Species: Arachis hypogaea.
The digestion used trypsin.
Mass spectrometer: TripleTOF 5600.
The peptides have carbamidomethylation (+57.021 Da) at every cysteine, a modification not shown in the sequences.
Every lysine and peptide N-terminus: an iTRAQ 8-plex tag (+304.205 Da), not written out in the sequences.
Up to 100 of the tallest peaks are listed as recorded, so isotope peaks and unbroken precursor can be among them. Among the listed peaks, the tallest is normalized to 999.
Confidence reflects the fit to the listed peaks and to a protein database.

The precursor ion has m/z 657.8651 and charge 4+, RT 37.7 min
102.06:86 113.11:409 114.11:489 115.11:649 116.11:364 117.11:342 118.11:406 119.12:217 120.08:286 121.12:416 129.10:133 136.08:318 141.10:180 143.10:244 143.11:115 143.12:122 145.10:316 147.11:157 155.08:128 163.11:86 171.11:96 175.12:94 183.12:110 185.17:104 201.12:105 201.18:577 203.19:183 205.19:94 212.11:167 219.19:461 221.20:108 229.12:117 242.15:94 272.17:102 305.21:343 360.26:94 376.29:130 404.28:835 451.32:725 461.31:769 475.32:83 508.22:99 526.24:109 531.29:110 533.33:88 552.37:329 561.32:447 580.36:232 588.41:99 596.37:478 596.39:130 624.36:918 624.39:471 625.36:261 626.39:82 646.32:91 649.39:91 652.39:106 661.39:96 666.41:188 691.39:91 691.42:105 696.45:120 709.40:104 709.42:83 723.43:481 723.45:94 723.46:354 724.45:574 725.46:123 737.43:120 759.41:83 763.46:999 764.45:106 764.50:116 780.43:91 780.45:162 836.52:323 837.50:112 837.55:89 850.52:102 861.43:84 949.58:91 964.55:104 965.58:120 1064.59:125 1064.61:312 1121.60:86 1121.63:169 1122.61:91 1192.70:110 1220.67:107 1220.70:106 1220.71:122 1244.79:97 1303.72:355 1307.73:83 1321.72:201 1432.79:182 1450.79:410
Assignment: RFEIVN[Deamidated]GVTEVEGIAEEK (confidence 0.99)
PTMs: deamidation on N6 | Molecular formula: C102[13C]14H190N28[15N]2O38 | Theoretical neutral mass: 2627.4268 Da | Mass error: +1.7 ppm | Explained intensity: 36% | Backbone bonds with an ion: 13 of 17 | Order not fixed by the main ion series: F2-E3, V11-I14
Matched peaks: 451.32 is y(1) | 580.36 is y(2) | 709.40 is y(3) | 780.45 is y(4) | 461.31 is b(1) | 737.43 is b(3) | 850.52 is b(4) | 949.58 is b(5) | 1064.61 is b(6) | 1121.63 is b(7) | 561.32 is b(7) 2+ | 1220.70 is b(8) | 1321.72 is b(9) | 1450.79 is b(10) | 691.39 is y(3)-H2O | 531.29 is y(7)-H2O 2+ | 1303.72 is b(9)-H2O | 1432.79 is b(10)-H2O | 709.42 is a(3) | 1192.70 is a(8) | 242.15 is internal GIA | 305.21 is intact tag | 113.11 is reporter | 114.11 is reporter | 115.11 is reporter | 116.11 is reporter | 117.11 is reporter | 118.11 is reporter | 119.12 is reporter